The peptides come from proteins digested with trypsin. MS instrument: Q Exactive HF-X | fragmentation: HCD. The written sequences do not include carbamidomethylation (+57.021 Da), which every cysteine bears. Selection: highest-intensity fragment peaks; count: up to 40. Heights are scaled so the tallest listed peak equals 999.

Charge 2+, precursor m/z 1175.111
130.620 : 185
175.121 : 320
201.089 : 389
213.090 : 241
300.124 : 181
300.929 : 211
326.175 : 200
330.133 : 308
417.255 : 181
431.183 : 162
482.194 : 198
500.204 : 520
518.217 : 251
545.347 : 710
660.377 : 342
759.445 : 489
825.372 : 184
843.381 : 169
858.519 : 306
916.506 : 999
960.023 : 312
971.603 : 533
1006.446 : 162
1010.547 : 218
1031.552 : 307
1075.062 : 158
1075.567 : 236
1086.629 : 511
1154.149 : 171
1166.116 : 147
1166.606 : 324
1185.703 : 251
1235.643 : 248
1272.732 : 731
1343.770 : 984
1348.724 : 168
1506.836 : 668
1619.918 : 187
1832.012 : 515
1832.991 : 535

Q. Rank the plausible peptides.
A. AEETSPDLYASVDLVVDKLER
Estimated confidence: 99%

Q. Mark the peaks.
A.
  175.121 y1
  201.089 b2
  213.090 PD internal
  300.124 SPD internal
  326.175 PDL internal
  330.133 b3
  417.255 y3
  431.183 b4
  500.204 b5-H2O
  518.217 b5
  545.347 y4
  660.377 y5
  759.445 y6
  825.372 b8-H2O
  843.381 b8
  858.519 y7
  916.506 y16^2
  960.023 y17^2
  971.603 y8
  1006.446 b9
  1010.547 y18^2
  1075.062 y19^2
  1075.567 y19^2 M+1
  1086.629 y9
  1166.606 precursor-NH3^2
  1185.703 y10
  1272.732 y11
  1343.770 y12
  1506.836 y13
  1619.918 y14
  1832.012 y16

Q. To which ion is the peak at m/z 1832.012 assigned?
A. The annotation at m/z 1832.012 is y16, which stands for the last 16 residues (PDLYASVDLVVDKLER), charge 1+.

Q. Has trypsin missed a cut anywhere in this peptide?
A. Total missed: 1 (after K18).

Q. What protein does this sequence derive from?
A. Ribosome hibernation promoting factor (raiA, A0A2R7ZYR9, Carnobacterium divergens), residues 67 to 87; number of other genes with the same peptide: 1.

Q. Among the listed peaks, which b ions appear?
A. b2, b3, b4, b5, b8 and b9.